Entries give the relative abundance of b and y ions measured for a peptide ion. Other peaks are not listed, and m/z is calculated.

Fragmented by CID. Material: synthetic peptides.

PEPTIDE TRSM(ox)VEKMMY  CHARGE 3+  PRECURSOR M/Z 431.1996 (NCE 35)
173.098 = 1 "b3 2+"
182.081 = 15 "y1"
246.615 = 2 "b4 2+"
258.156 = 2 "b2"
296.150 = 2 "b5 2+"
313.122 = 2 "y2"
345.188 = 2 "b3"
351.153 = 1 "y5 2+"
360.671 = 2 "b6 2+"
400.688 = 2 "y6 2+"
424.718 = 1 "b7 2+"
444.162 = 1 "y3"
474.205 = 1 "y7 2+"
490.239 = 5 "b8 2+"
492.223 = 3 "b4"
517.721 = 6 "y8 2+"
555.759 = 100 "b9 2+"
572.257 = 3 "y4"
591.292 = 3 "b5"
595.772 = 1 "y9 2+"
701.300 = 3 "y5"
720.334 = 2 "b6"
800.368 = 1 "y6"
848.429 = 1 "b7"
979.470 = 1 "b8"

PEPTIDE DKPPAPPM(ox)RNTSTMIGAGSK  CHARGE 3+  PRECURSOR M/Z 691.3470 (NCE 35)
210.116 = 2 "y5 2+"
219.621 = 1 "b4 2+"
234.145 = 5 "y2"
244.129 = 30 "b2"
255.140 = 3 "b5 2+"
266.658 = 3 "y6 2+"
291.166 = 8 "y3"
332.178 = 6 "y7 2+"
341.182 = 14 "b3"
352.192 = 1 "b7 2+"
362.203 = 1 "y4"
419.225 = 10 "y5"
426.218 = 6 "y9 2+"
438.235 = 10 "b4"
509.272 = 14 "b5"
532.309 = 7 "y6"
560.782 = 17 "b10 2+"
654.822 = 35 "b12 2+"
663.349 = 24 "y7"
685.332 = 59 "y13 2+"
703.377 = 3 "b7"
705.346 = 10 "b13 2+"
733.858 = 13 "y14 2+"
764.397 = 21 "y8"
782.385 = 100 "y15 2+"
827.408 = 22 "b15 2+"
851.429 = 24 "y9"
855.919 = 8 "b16 2+"
891.437 = 10 "b17 2+"
952.477 = 6 "y10"
963.464 = 22 "b19 2+"
979.003 = 10 "y19 2+"
1006.514 = 5 "b9"
1066.520 = 8 "y11"
1120.557 = 6 "b10"
1221.604 = 1 "b11"
1563.762 = 1 "y15"

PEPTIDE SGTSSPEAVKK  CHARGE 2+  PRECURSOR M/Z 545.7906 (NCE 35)
246.108 = 12 "b3"
275.208 = 49 "y2"
287.682 = 2 "y5 2+"
333.140 = 6 "b4"
336.208 = 9 "y6 2+"
374.276 = 6 "y3"
420.173 = 10 "b5"
423.240 = 32 "y8 2+"
445.313 = 46 "y4"
472.738 = 38 "b10 2+"
473.764 = 85 "y9 2+"
502.275 = 38 "y10 2+"
517.225 = 19 "b6"
574.356 = 10 "y5"
646.268 = 9 "b7"
671.409 = 100 "y6"
717.305 = 8 "b8"
758.441 = 55 "y7"
816.373 = 39 "b9"
845.473 = 66 "y8"
944.468 = 28 "b10"
946.520 = 5 "y9"
1003.542 = 1 "y10"

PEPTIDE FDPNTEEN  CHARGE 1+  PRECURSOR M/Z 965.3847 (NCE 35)
360.155 = 1 "b3"
391.146 = 1 "y3"
474.198 = 2 "b4"
492.194 = 3 "y4"
575.246 = 9 "b5"
606.237 = 1 "y5"
703.289 = 100 "y6"
704.289 = 49 "b6"
818.316 = 2 "y7"
833.331 = 77 "b7"

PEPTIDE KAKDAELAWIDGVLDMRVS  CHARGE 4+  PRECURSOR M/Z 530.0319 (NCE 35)
172.104 = 1 "b5 3+"
181.113 = 1 "y3 2+"
200.139 = 1 "b2"
205.118 = 2 "y2"
215.118 = 1 "b6 3+"
222.134 = 1 "b4 2+"
246.634 = 1 "y4 2+"
276.492 = 1 "b8 3+"
304.147 = 3 "y5 2+"
322.174 = 1 "b6 2+"
328.234 = 1 "b3"
338.519 = 1 "b9 3+"
360.689 = 43 "y6 2+"
361.219 = 20 "y3"
376.213 = 1 "b10 3+"
378.716 = 1 "b7 2+"
410.223 = 2 "y7 2+"
414.235 = 2 "b8 2+"
414.556 = 2 "b11 3+"
433.563 = 8 "b12 3+"
438.734 = 3 "y8 2+"
443.261 = 2 "b4"
466.586 = 46 "b13 3+"
492.260 = 24 "y4"
496.247 = 1 "y9 2+"
504.280 = 60 "b14 3+"
507.274 = 3 "b9 2+"
514.298 = 2 "b5"
542.623 = 5 "b15 3+"
552.790 = 1 "y10 2+"
563.816 = 8 "b10 2+"
586.303 = 2 "b16 3+"
607.287 = 75 "y5"
621.330 = 10 "b11 2+"
638.336 = 49 "b17 3+"
639.996 = 1 "y17 3+"
643.341 = 2 "b6"
645.829 = 1 "y11 2+"
649.841 = 68 "b12 2+"
663.675 = 2 "y18 3+"
671.359 = 85 "b18 3+"
681.348 = 2 "y12 2+"
699.375 = 100 "b13 2+"
720.371 = 44 "y6"
737.890 = 7 "y13 2+"
755.917 = 4 "b14 2+"
756.425 = 5 "b7"
802.411 = 1 "y14 2+"
813.430 = 10 "b15 2+"
819.439 = 1 "y7"
827.462 = 1 "b8"
876.461 = 1 "y8"
878.951 = 1 "b16 2+"
895.443 = 1 "y16 2+"
957.001 = 1 "b17 2+"
959.491 = 1 "y17 2+"
991.488 = 1 "y9"
1013.541 = 1 "b9"

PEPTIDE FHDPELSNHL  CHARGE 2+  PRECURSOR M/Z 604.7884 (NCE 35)
269.161 = 5 "y2"
285.135 = 78 "b2"
292.164 = 1 "y5 2+"
370.174 = 1 "b6 2+"
383.204 = 4 "y3"
400.162 = 62 "b3"
405.211 = 1 "y7 2+"
462.725 = 1 "y8 2+"
470.236 = 9 "y4"
497.214 = 1 "b4"
531.254 = 41 "y9 2+"
539.241 = 29 "b9 2+"
583.320 = 9 "y5"
626.257 = 5 "b5"
712.362 = 2 "y6"
739.341 = 7 "b6"
809.415 = 100 "y7"
826.373 = 2 "b7"
924.442 = 78 "y8"
940.416 = 7 "b8"
1061.501 = 1 "y9"
1077.475 = 1 "b9"

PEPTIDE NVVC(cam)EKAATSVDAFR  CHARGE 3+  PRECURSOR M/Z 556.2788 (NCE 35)
175.119 = 1 "y1"
197.116 = 1 "y3 2+"
214.119 = 9 "b2"
304.164 = 1 "y5 2+"
313.187 = 5 "b3"
322.187 = 2 "y2"
347.680 = 1 "y6 2+"
365.681 = 1 "b6 2+"
393.224 = 3 "y3"
398.203 = 4 "y7 2+"
401.200 = 1 "b7 2+"
433.722 = 2 "y8 2+"
436.718 = 3 "b8 2+"
469.241 = 1 "y9 2+"
473.218 = 2 "b4"
487.242 = 4 "b9 2+"
508.251 = 19 "y4"
530.758 = 5 "b10 2+"
533.288 = 3 "y10 2+"
580.292 = 5 "b11 2+"
597.809 = 2 "y11 2+"
602.260 = 2 "b5"
607.320 = 6 "y5"
637.806 = 3 "b12 2+"
673.324 = 2 "b13 2+"
677.825 = 13 "y12 2+"
694.352 = 7 "y6"
727.359 = 100 "y13 2+"
730.355 = 1 "b6"
746.859 = 1 "b14 2+"
776.893 = 1 "y14 2+"
795.400 = 5 "y7"
801.392 = 2 "b7"
866.437 = 1 "y8"
872.429 = 3 "b8"
937.474 = 1 "y9"
973.477 = 2 "b9"
1060.509 = 1 "b10"
1065.569 = 1 "y10"

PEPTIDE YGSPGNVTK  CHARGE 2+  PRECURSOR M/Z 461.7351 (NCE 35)
147.113 = 2 "y1"
221.092 = 32 "b2"
231.140 = 1 "y4 2+"
248.160 = 8 "y2"
308.124 = 66 "b3"
308.177 = 66 "y6 2+"
347.229 = 2 "y3"
351.693 = 29 "y7 2+"
380.203 = 1 "y8 2+"
405.177 = 1 "b4"
461.272 = 1 "y4"
518.293 = 8 "y5"
576.241 = 1 "b6"
615.346 = 100 "y6"
675.310 = 4 "b7"
702.378 = 36 "y7"
759.400 = 14 "y8"
776.357 = 3 "b8"

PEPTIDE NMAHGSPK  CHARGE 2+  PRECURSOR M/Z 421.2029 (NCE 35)
147.113 = 3 "y1"
244.166 = 9 "y2"
246.091 = 30 "b2"
256.108 = 1 "b5 2+"
263.143 = 3 "y5 2+"
298.661 = 15 "y6 2+"
317.128 = 16 "b3"
331.198 = 5 "y3"
348.150 = 1 "b7 2+"
364.181 = 25 "y7 2+"
388.219 = 21 "y4"
454.187 = 11 "b4"
511.208 = 5 "b5"
525.278 = 44 "y5"
596.315 = 100 "y6"
598.240 = 20 "b6"
695.293 = 6 "b7"
727.356 = 3 "y7"

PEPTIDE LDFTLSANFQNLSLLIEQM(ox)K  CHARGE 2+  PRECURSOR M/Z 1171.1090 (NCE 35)
376.187 = 1 "b3"
422.207 = 9 "y3"
477.234 = 3 "b4"
551.249 = 68 "y4"
590.318 = 10 "b5"
602.834 = 1 "y10 2+"
664.333 = 50 "y5"
677.350 = 4 "b6"
740.397 = 1 "y12 2+"
748.388 = 10 "b7"
777.417 = 67 "y6"
797.419 = 2 "y13 2+"
862.430 = 9 "b8"
876.453 = 4 "y15 2+"
890.502 = 45 "y7"
977.534 = 100 "y8"
983.519 = 7 "y17 2+"
1009.499 = 20 "b9"
1057.054 = 10 "y18 2+"
1090.618 = 26 "y9"
1114.567 = 4 "y19 2+"
1137.557 = 15 "b10"
1204.661 = 50 "y10"
1251.600 = 11 "b11"
1332.719 = 47 "y11"
1364.684 = 35 "b12"
1451.717 = 12 "b13"
1479.788 = 48 "y12"
1564.801 = 22 "b14"
1593.830 = 54 "y13"
1664.868 = 26 "y14"
1677.885 = 19 "b15"
1751.900 = 51 "y15"
1790.969 = 33 "b16"
1864.984 = 4 "y16"
1920.011 = 9 "b17"
1966.031 = 1 "y17"